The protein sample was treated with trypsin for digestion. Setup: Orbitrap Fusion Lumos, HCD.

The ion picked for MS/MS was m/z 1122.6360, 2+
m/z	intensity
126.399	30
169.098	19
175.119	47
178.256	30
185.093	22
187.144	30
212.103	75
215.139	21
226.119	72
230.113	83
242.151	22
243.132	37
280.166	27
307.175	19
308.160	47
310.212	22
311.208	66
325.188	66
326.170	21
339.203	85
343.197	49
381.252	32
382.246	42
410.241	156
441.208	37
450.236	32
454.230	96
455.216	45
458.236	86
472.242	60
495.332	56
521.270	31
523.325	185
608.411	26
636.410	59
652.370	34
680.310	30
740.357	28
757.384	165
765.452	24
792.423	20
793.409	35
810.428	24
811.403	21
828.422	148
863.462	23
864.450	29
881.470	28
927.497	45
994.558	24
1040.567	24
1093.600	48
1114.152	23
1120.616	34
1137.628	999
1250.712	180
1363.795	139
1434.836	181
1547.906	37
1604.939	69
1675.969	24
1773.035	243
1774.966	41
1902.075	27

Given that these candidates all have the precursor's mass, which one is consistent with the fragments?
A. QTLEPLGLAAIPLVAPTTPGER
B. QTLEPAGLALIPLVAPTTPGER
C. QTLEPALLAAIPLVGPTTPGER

Final answer: B, QTLEPAGLALIPLVAPTTPGER.

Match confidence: 99%
Peak annotations: 169.098 (internal PA) | 175.119 (y1) | 187.144 (internal TL-CO) | 212.103 (b2-H2O) | 215.139 (internal TL) | 226.119 (internal PAG) | 230.113 (b2) | 242.151 (internal AGL) | 243.132 (internal LE) | 310.212 (internal PLV) | 325.188 (b3-H2O) | 326.170 (b3-NH3) | 339.203 (internal PAGL) | 343.197 (b3) | 381.252 (internal PLVA) | 410.241 (internal PAGLA) | 441.208 (y4-NH3) | 454.230 (b4-H2O) | 455.216 (b4-NH3) | 458.236 (y4) | 472.242 (b4) | 523.325 (internal PAGLAL) | 740.357 (y7-NH3) | 757.384 (y7) | 765.452 (y15-H2O++) | 792.423 (b8-H2O) | 793.409 (b8-NH3) | 810.428 (b8) | 811.403 (y8-NH3) | 828.422 (y8) | 863.462 (b9-H2O) | 864.450 (b9-NH3) | 881.470 (b9) | 927.497 (y9) | 994.558 (b10) | 1040.567 (y10) | 1137.628 (y11) | 1250.712 (y12) | 1363.795 (y13) | 1434.836 (y14) | 1547.906 (y15) | 1604.939 (y16) | 1675.969 (y17) | 1773.035 (y18) | 1902.075 (y19)